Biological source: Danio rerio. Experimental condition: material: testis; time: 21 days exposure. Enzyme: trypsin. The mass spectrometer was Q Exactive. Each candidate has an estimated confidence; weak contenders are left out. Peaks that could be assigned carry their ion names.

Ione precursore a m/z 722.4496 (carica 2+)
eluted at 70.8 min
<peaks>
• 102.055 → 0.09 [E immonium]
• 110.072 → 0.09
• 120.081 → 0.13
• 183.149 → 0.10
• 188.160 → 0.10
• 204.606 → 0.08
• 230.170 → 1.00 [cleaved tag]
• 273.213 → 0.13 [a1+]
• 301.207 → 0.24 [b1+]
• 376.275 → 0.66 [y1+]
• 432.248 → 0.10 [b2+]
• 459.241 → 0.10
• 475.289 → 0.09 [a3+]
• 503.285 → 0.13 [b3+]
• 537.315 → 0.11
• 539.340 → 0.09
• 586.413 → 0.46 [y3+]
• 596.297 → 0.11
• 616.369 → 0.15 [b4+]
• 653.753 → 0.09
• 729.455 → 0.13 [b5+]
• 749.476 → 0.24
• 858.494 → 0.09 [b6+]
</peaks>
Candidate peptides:
  [TMT6plex]-AMAILEPLK[TMT6plex] 0.99
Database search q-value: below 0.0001; Taxon: Danio rerio; Precursor neutral mass: 1442.885 Da; Stretches of unproven order: P7-L8